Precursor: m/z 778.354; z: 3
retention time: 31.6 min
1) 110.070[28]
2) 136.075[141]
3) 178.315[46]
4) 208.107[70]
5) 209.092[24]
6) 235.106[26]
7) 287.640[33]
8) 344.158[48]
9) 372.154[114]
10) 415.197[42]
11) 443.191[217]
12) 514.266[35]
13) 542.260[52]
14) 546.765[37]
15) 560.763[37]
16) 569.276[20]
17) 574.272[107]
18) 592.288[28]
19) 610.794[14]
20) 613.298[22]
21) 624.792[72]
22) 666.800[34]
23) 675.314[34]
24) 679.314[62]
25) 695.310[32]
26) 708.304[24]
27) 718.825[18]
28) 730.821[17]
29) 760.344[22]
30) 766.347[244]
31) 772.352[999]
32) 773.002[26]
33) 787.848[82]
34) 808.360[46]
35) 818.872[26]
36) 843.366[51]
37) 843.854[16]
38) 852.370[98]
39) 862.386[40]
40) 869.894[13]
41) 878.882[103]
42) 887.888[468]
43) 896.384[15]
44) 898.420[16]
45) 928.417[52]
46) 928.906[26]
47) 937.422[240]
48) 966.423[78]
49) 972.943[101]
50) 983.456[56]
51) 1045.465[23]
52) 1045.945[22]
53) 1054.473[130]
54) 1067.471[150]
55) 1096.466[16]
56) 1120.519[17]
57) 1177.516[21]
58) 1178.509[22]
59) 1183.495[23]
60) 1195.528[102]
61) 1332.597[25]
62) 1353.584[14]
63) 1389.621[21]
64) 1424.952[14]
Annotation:
592.288  y5
679.314  y6 +S
808.360  y7 +E
966.423  y9 +SA
1067.471  y10 +T
1195.528  y11 +Q
1332.597  y12 +H
666.800  y12++
1389.621  y13 +G
695.310  y13++
730.821  y14++ +A
787.848  y15++ +N
852.370  y16++ +E
887.888  y17++ +A
937.422  y18++ +V
972.943  y19++ +A
1054.473  y20++ +Y
574.272  y5-H2O
287.640  y5-H2O++
1177.516  y11-H2O
1178.509  y11-NH3
843.366  y16-H2O++
843.854  y16-NH3++
878.882  y17-H2O++
928.417  y18-H2O++
928.906  y18-NH3++
1045.465  y20-H2O++
208.107  b2-H2O
209.092  b2-NH3
372.154  b3-NH3
443.191  b4-NH3
542.260  b5-NH3
613.298  b6-NH3
983.456  b10-H2O
1120.519  b11-H2O
560.763  b11-H2O++
624.792  b12-H2O++
675.314  b13-H2O++
718.825  b14-H2O++
818.872  b16-H2O++
862.386  b17-H2O++
772.352  parent-H2O+++
235.106  internal YA
110.070  H immonium
136.075  Y immonium
Interpretation: QPYAVAENAGHQTSAESW(ox)GTGR
Conf.: 70%

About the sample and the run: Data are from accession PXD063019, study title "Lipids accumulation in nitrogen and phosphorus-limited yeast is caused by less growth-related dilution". Organisms in this study: Yarrowia lipolytica and Rhodotorula toruloides. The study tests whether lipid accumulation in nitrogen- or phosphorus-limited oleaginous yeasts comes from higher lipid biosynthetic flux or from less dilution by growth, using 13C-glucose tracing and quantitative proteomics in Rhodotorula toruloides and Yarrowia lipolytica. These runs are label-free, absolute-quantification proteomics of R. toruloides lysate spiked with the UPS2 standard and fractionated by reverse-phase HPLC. Conditions of this sample: strain: IFO0880; material: cells; method: label-free data-dependent acquisition, Orbitrap Fusion Lumos. Digestion was done with trypsin. Note that fragmentation was by HCD.